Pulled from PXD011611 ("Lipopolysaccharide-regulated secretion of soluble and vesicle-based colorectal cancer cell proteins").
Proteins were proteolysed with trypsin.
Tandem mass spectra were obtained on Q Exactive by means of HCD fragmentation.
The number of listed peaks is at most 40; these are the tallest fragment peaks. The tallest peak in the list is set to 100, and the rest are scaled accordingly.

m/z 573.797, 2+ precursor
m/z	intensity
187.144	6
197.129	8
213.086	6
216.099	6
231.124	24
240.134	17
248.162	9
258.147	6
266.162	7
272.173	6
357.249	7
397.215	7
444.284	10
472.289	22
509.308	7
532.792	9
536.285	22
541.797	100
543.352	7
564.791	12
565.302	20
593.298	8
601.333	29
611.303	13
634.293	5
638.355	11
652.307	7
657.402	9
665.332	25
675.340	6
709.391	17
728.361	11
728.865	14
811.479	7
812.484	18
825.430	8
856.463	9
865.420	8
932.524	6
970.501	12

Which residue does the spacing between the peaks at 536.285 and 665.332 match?
Gap 129.047: glutamate (E), residue mass 129.043.

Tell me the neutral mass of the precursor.
A neutral mass of 1145.579 Da follows from (m/z − 1.00728) × 2.

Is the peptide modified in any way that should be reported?
Yes (cyclisation to pyroglutamate on the N-terminus and oxidation on M8).

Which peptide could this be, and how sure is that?
1. (pyro)-QLEKETLM(ox)R | 99%

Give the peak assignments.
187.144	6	unassigned
197.129	8	a2
213.086	6	unassigned
216.099	6	unassigned
231.124	24	unassigned
240.134	17	unassigned
248.162	9	unassigned
258.147	6	unassigned
266.162	7	unassigned
272.173	6	unassigned
357.249	7	unassigned
397.215	7	y6++
444.284	10	unassigned
472.289	22	y4-CH4SO
509.308	7	unassigned
532.792	9	unassigned
536.285	22	y4
541.797	100	parent-CH4SO++
543.352	7	unassigned
564.791	12	parent-H2O++
565.302	20	unassigned
593.298	8	b5-H2O
601.333	29	y5-CH4SO
611.303	13	b5
634.293	5	unassigned
638.355	11	unassigned
652.307	7	unassigned
657.402	9	unassigned
665.332	25	y5
675.340	6	unassigned
709.391	17	unassigned
728.361	11	unassigned
728.865	14	unassigned
811.479	7	unassigned
812.484	18	unassigned
825.430	8	b7
856.463	9	unassigned
865.420	8	unassigned
932.524	6	unassigned
970.501	12	unassigned

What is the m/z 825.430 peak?
The ion observed at m/z 825.430 is b7. It represents the first 7 residues (QLEKETL), charge 1+.

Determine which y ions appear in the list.
y4, y5 and y6.